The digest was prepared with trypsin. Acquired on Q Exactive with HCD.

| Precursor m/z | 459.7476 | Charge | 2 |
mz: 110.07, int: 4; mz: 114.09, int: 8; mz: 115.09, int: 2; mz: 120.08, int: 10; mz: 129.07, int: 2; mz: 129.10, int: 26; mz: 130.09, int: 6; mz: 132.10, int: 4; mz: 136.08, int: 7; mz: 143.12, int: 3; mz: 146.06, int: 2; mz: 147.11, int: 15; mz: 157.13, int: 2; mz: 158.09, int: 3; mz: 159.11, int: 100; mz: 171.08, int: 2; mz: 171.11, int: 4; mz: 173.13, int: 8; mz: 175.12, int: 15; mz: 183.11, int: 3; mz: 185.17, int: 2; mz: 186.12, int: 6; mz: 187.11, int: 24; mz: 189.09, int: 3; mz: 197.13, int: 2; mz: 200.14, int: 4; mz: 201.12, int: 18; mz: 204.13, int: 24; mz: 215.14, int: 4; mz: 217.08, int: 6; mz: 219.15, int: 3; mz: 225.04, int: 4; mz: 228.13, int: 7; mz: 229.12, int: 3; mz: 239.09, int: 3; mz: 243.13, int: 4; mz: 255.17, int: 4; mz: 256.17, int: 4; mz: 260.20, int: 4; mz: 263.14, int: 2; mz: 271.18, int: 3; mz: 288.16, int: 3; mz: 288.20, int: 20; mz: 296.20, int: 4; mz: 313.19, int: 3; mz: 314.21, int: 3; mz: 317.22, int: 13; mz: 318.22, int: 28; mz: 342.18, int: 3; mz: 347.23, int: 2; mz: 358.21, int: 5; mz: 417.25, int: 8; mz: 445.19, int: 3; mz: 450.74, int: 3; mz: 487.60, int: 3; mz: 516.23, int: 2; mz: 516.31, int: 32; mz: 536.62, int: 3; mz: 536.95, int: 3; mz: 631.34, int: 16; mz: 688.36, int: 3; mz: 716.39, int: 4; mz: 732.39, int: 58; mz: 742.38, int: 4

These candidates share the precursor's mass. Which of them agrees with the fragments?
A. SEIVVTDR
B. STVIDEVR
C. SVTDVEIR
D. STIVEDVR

(C)

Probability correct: 0.99
Ion assignments: 159.11: a2 | 732.39: y6 | 516.31: y4 | 187.11: b2 | 288.20: y2 | 201.12: VT internal | 631.34: y5 | 175.12: y1 | 173.13: VT-CO internal | 417.25: y3 | 217.08: TD internal | 243.13: EI internal | 215.14: EI-CO internal | 183.11: VT-H2O internal | 445.19: TDVE internal | 288.16: b3 | 450.74: parent-H2O(2+) | 229.12: VE internal | 271.18: y2-NH3 | 189.09: TD-CO internal | 158.09: y1-NH3